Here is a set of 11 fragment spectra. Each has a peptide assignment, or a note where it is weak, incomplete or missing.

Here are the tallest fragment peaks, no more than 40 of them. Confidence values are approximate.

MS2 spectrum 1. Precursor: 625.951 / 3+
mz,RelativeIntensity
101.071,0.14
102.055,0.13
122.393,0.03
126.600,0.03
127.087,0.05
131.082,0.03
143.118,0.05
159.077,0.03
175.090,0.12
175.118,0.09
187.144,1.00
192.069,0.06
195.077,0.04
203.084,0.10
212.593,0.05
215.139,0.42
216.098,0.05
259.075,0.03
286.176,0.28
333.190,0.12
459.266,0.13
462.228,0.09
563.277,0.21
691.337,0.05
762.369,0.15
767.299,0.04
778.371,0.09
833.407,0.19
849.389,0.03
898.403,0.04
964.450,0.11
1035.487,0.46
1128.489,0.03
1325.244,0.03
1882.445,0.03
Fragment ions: 175.118 is y1, 333.190 is y3, 462.228 is y4, 563.277 is y5, 691.337 is y6, 778.371 is y7, 849.389 is y8, 898.403 is b7, 259.075 is b2-H2O, 767.299 is b6-H2O, 102.055 is a1, 101.071 is imm(Q)
Call: EM(+15.99)LEHELEASQTEGTR (firm, 99%)
Theoretical neutral mass: 1874.8316 Da | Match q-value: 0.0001 | Measured neutral mass: 1874.831 Da | Order not shown by the fragments: E1-L7, G14-T15

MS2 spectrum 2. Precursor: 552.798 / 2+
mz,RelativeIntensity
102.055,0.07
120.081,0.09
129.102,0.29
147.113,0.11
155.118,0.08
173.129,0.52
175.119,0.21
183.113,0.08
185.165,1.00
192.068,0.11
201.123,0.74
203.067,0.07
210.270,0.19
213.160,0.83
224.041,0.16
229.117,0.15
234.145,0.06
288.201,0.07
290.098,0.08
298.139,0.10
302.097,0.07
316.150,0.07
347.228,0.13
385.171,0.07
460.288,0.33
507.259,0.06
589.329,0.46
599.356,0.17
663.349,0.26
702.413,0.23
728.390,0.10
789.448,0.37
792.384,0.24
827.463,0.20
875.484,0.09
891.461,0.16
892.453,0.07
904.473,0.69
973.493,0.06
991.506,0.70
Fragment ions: 175.119 is y1, 288.201 is y2, 460.288 is y4, 589.329 is y5, 702.413 is y6, 789.448 is y7, 904.473 is y8, 991.506 is y9, 201.123 is b2, 316.150 is b3, 973.493 is y9-H2O, 183.113 is b2-H2O, 298.139 is b3-H2O, 385.171 is b4-H2O, 173.129 is a2, 203.067 is internal-SD, 290.098 is internal-SDS, 102.055 is imm(E)
Call: LSDSLETALR (firm, 99%)
Theoretical neutral mass: 1103.5823 Da | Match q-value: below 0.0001 | Measured neutral mass: 1103.581 Da | Order not shown by the fragments: T7-A8

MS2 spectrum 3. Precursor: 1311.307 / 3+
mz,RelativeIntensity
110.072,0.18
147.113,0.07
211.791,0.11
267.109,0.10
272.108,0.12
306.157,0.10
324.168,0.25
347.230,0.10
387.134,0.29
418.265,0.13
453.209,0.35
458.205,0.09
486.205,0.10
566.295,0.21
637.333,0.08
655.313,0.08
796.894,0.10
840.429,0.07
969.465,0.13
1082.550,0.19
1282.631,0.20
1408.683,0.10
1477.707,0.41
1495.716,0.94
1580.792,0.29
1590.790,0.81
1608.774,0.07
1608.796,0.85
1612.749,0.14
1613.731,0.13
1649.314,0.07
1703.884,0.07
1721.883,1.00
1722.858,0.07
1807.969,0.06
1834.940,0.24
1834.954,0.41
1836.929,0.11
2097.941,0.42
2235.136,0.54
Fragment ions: 147.113 is y1, 347.230 is y3, 418.265 is y4, 840.429 is y7, 969.465 is y8, 1082.550 is y9, 1282.631 is y11, 1612.749 is y14, 2097.941 is y18, 324.168 is b3, 453.209 is b4, 566.295 is b5, 637.333 is b6, 1408.683 is b13, 1495.716 is b14, 1608.796 is b15, 1721.883 is b16, 1834.954 is b17, 306.157 is b3-H2O, 1477.707 is b14-H2O, 1590.790 is b15-H2O, 1703.884 is b16-H2O, 1580.792 is a15, 267.109 is internal-HE, 272.108 is internal-PC[+71.0371], 387.134 is internal-PC[+71.0371]D, 486.205 is internal-PC[+71.0371]DV, 110.072 is imm(H)
Call: SVHELAGTLDRNDSIILPC[+71.0371]DVTNDAEIETC[+71.0371]FASIK (good, 90%)
Measured neutral mass: 3930.899 Da

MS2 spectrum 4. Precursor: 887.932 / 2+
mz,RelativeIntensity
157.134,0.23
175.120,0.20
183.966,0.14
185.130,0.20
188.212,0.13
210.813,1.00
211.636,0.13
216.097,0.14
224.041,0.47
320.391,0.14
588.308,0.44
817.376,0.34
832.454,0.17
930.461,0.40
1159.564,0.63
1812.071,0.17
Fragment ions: 175.120 is y1, 588.308 is y5, 817.376 is y7, 930.461 is y8, 1159.564 is y10, 185.130 is b2, 157.134 is a2, 216.097 is internal-NT
Call: LASNTETQLNDADINR (good, 90%)
Theoretical neutral mass: 1773.8493 Da | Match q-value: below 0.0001 | Measured neutral mass: 1773.849 Da | Order not shown by the fragments: L1-A2, S3-E6, T7-Q8, N10-D11, A12-N15

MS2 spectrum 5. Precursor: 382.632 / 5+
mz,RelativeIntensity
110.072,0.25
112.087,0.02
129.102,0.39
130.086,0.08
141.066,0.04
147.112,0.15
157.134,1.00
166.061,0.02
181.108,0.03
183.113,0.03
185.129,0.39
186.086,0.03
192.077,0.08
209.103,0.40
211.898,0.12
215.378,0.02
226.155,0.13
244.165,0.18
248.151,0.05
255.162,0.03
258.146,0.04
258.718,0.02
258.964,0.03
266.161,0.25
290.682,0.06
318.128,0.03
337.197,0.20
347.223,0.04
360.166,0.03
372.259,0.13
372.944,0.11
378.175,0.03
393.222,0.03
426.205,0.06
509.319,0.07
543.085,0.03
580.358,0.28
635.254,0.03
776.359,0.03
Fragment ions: 147.112 is y1, 226.155 is b2, 290.682 is b5^2, 129.102 is y1-H2O, 130.086 is y1-NH3, 112.087 is imm(R-NH3)
Call: KPPKEFSRPEVAAVLIK (tentative, 60%); another sequence or form (tentative, 40%)
Measured neutral mass: 1908.124 Da

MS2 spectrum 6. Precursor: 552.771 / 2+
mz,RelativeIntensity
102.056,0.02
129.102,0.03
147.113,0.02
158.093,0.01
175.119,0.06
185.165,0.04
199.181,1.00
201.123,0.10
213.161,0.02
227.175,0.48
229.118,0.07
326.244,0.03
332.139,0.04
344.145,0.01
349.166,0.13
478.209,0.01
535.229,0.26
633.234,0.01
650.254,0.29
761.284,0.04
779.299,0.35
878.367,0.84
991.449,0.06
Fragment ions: 175.119 is y1, 349.166 is y2, 478.209 is y3, 535.229 is y4, 650.254 is y5, 779.299 is y6, 878.367 is y7, 991.449 is y8, 227.175 is b2, 326.244 is b3, 158.093 is y1-NH3, 332.139 is y2-NH3, 633.234 is y5-NH3, 761.284 is y6-H2O, 199.181 is a2, 185.165 is internal-IV-CO, 201.123 is internal-VE-CO, 213.161 is internal-IV, 229.118 is internal-VE, 344.145 is internal-VED, 102.056 is imm(E)
Call: LIVEDGEC[+71.0371]R (good, 90%)
Measured neutral mass: 1103.527 Da

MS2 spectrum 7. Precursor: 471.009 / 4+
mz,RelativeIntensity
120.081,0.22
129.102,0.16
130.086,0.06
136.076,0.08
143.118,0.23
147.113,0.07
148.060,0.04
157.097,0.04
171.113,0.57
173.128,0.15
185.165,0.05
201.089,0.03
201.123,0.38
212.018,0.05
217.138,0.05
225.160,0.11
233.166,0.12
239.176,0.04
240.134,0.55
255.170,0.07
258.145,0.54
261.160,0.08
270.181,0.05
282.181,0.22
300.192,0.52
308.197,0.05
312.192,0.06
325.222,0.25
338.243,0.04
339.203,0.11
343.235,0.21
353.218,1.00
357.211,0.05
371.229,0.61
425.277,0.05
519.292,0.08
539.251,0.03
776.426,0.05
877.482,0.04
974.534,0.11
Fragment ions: 147.113 is y1, 519.292 is y4, 776.426 is y6, 877.482 is y7, 974.534 is y8, 261.160 is b2, 539.251 is b4, 129.102 is y1-H2O, 130.086 is y1-NH3, 258.145 is y2-NH3, 233.166 is a2, 270.181 is internal-IGV, 353.218 is internal-GVVP, 120.081 is imm(F), 136.076 is imm(Y)
Call: FLYDIGVVPTKEPFQK (good, 90%)
Theoretical neutral mass: 1880.0084 Da | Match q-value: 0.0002 | Measured neutral mass: 1880.007 Da | Order not shown by the fragments: F1-L2, Y3-D4, I5-V8, K11-E12, P13-Q15

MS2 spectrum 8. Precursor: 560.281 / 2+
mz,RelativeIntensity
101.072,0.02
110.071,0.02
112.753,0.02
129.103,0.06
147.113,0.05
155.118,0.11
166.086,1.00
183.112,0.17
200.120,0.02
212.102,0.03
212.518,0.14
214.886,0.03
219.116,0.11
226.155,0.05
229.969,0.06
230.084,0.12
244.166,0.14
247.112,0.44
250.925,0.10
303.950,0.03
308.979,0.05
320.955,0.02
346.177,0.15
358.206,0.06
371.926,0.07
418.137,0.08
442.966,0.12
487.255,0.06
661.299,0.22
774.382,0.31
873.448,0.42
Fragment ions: 147.113 is y1, 244.166 is y2, 358.206 is y3, 487.255 is y4, 661.299 is y5, 774.382 is y6, 873.448 is y7, 247.112 is b2, 346.177 is b3, 129.103 is y1-H2O, 226.155 is y2-H2O, 183.112 is b2-CH4SO, 219.116 is a2, 212.102 is internal-NP, 418.137 is internal-C[+71.0371]EN
Call: VM[+15.9949]VIC[+71.0371]ENPK (good, 90%)
Measured neutral mass: 1118.547 Da

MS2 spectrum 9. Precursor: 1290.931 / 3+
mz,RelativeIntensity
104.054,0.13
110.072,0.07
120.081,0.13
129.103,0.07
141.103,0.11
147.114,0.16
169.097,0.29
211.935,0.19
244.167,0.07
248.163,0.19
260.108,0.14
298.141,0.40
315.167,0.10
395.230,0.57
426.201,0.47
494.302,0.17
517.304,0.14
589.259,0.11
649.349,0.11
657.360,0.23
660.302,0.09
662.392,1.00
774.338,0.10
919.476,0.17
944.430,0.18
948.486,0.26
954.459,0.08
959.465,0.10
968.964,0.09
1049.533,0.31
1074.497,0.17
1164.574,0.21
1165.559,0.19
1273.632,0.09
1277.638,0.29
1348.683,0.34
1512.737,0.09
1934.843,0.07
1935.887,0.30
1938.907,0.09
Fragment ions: 147.114 is y1, 248.163 is y2, 395.230 is y3, 494.302 is y4, 662.392 is y6, 948.486 is y9, 1049.533 is y10, 1164.574 is y11, 1277.638 is y12, 1348.683 is y13, 968.964 is y18^2, 260.108 is b2, 944.430 is b8, 1934.843 is b17, 129.103 is y1-H2O, 141.103 is internal-PA-CO, 169.097 is internal-PA, 298.141 is internal-PAE, 426.201 is internal-PAEQ, 660.302 is internal-PAEQYA, 104.054 is imm(M), 110.072 is imm(H), 120.081 is imm(F)
Call: MQGYDVLHPM(+15.99)GWDAFGLPAEQYALDTGNDPAVFTK (good, 90%)
Theoretical neutral mass: 3869.7705 Da | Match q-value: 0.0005 | Measured neutral mass: 3869.771 Da | Order not shown by the fragments: M1-Q2, G3-H8, P9-L17, P18-Y22, G27-D29, P30-A31

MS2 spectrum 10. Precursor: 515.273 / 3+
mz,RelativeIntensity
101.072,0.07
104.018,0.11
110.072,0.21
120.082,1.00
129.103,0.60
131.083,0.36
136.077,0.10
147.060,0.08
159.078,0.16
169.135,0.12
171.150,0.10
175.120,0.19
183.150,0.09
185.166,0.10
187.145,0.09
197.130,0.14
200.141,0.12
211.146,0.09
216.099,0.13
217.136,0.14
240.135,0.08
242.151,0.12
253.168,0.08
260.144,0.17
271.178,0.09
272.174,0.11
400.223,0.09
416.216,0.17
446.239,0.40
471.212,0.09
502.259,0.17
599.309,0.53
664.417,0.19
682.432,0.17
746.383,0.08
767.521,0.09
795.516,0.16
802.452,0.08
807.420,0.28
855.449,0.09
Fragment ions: 175.120 is y1, 807.420 is y7, 159.078 is b2, 216.099 is b3, 400.223 is b5, 131.083 is a2, 242.151 is internal-GAL, 110.072 is imm(H), 120.082 is imm(F)
Call: SAGALVTHPFGSIMR (good, 90%)
Theoretical neutral mass: 1542.7977 Da | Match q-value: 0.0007 | Measured neutral mass: 1542.797 Da | Order not shown by the fragments: S1-A2, A4-L5, V6-H8, P9-M14

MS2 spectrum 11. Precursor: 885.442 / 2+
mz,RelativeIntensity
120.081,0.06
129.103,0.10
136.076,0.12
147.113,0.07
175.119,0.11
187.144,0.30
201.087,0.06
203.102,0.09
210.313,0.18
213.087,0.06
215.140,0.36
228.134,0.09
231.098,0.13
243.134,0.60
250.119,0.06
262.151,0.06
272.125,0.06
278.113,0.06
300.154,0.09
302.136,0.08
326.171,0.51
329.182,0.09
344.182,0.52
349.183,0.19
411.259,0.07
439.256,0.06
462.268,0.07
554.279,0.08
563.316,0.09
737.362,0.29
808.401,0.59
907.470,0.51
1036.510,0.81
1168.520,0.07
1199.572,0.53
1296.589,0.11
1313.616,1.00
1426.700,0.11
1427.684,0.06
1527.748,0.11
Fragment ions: 175.119 is y1, 262.151 is y2, 349.183 is y3, 462.268 is y4, 563.316 is y5, 737.362 is y6, 808.401 is y7, 907.470 is y8, 1036.510 is y9, 1199.572 is y10, 1313.616 is y11, 1426.700 is y12, 1527.748 is y13, 243.134 is b2, 344.182 is b3, 1296.589 is y11-NH3, 326.171 is b3-H2O, 439.256 is b4-H2O, 554.279 is b5-NH3, 215.140 is a2, 203.102 is internal-ET-CO, 213.087 is internal-ET-H2O, 228.134 is internal-IN, 231.098 is internal-ET, 250.119 is internal-NY-CO, 278.113 is internal-NY, 300.154 is internal-EVA, 329.182 is internal-TIN, 136.076 is imm(Y)
Call: LETINYEVAC[+71.0371]TISSR (good, 90%)
Measured neutral mass: 1768.869 Da

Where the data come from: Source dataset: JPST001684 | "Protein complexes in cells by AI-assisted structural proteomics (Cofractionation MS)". Sample from Bacillus subtilis subsp. subtilis str. 168. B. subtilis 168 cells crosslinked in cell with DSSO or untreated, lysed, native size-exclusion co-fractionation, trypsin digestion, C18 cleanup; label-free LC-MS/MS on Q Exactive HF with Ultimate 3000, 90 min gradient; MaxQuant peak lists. Digestion enzyme: trypsin.